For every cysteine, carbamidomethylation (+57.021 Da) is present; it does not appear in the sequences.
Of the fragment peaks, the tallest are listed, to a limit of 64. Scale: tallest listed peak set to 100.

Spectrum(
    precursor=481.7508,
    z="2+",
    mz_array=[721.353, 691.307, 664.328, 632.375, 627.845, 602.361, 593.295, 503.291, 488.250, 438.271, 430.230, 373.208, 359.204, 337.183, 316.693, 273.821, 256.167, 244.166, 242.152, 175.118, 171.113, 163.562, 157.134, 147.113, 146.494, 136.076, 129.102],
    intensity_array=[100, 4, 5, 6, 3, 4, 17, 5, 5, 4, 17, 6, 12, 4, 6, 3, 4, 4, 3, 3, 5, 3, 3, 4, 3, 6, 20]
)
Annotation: [(721.353, "y7"), (129.102, "y1-H2O"), (593.295, "y5"), (430.230, "y4"), (373.208, "y3"), (136.076, "Y immonium"), (664.328, "y6"), (171.113, "internal IG"), (147.113, "y1"), (242.152, "b3")]
Best candidate: GAIGAYGPEK 0.99
Mods: none; Elemental formula: C43H67N11O14; Theoretical neutral mass: 961.4869 Da; Precursor error: +0.2 ppm; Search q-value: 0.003

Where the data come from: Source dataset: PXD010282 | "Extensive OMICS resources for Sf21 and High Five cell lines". Organisms in this study: Spodoptera frugiperda and Trichoplusia ni. Sample details: strain: High Five; material: cells; extract: tryptic peptides, high pH reversed-phase prefractionated; method: MaxQuant Andromeda peak list, HCD FTMS. Enzymatic digestion was performed using trypsin. The peak lists were processed by MaxQuant, which moves fragments of known charge to their 1+ m/z.